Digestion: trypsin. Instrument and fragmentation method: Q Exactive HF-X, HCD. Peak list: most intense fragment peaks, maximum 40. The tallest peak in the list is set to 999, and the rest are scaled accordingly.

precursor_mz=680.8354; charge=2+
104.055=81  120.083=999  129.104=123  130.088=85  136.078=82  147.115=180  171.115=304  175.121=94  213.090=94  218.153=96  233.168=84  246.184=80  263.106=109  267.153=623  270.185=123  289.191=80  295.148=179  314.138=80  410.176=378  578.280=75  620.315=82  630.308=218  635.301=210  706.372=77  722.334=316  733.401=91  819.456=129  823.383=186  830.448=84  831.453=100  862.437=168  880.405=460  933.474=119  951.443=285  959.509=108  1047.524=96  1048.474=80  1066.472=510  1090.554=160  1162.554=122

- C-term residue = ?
  K, lysine.

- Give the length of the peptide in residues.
  Peptide length = 12 residues.

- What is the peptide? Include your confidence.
  1. TPDNAELDQMVK	0.99

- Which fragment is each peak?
  b4-H2O+ = 410.18; a2+ = 171.12; y11++ = 630.31; y1+ = 147.12; y7+ = 862.44; y1-H2O+ = 129.10; y10+ = 1162.55; y8+ = 933.47; y9+ = 1047.52; y6+ = 733.40; y1-NH3+ = 130.09; y5+ = 620.32; Imm-M = 104.06; y2+ = 246.18; b3+ = 314.14
Probably mixed in: FFDAGTSGGMSGAR/2 at m/z 680.80, with y1+ = 175.12; b2+ = 295.15; y6+ = 578.28; y7+ = 635.30; y8+ = 722.33; y9+ = 823.38; y10+ = 880.41; y11+ = 951.44; y12+ = 1066.47